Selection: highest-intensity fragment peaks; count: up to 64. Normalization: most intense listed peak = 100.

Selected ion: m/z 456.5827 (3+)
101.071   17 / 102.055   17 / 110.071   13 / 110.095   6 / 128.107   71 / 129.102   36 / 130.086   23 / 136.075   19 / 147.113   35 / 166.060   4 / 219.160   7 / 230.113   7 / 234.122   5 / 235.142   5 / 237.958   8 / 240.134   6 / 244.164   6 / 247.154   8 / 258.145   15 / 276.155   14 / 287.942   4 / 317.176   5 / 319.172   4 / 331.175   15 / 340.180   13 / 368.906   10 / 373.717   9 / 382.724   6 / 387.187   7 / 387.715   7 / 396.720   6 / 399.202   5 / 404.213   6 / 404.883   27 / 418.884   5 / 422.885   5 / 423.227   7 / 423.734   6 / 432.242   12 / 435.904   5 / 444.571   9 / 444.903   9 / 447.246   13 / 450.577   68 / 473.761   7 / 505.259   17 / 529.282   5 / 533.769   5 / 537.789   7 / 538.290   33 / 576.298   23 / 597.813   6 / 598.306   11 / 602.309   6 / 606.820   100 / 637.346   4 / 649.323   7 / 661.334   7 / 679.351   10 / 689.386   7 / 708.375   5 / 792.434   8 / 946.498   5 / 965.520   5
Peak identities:
147.113 y1+
276.155 y2+
404.213 y3+
505.259 y4+
576.298 y5+
689.386 y6+
538.290 y9++
606.820 y10++
404.883 y10+++
679.351 b5+
340.180 b5++
792.434 b6+
396.720 b6++
432.242 b7++
129.102 y1-H2O+
130.086 y1-NH3+
258.145 y2-H2O+
387.187 y3-NH3+
529.282 y9-H2O++
597.813 y10-H2O++
598.306 y10-NH3++
661.334 b5-H2O+
331.175 b5-H2O++
387.715 b6-H2O++
473.761 b8-H2O++
537.789 b9-H2O++
602.309 b10-H2O++
128.107 a1+
450.577 prec-H2O+++
230.113 int(TQ)
101.071 immonium Q
102.055 immonium E
110.071 immonium H
Interpretation: [Acetyl]-LHRTELATQEK
Estimated confidence: very high, 99%
Close rivals: n/a
PTMs: acetylation on the N-terminus | Formula: C58H98N18O20 | Monoisotopic mass: 1366.7205 Da | Precursor error: +4.2 ppm | Matched intensity: 76% | Backbone bonds with an ion: 8 of 10 | Species: Homo sapiens | Precursor neutral mass: 1366.726 Da | Order not fixed by the main ion series: R3-E5

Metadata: This sample is of Homo sapiens origin. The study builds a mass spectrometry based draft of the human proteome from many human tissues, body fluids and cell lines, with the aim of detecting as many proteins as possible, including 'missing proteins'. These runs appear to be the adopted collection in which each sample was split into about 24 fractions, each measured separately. Enzyme used for proteolysis: trypsin. Method used for fragmentation: HCD.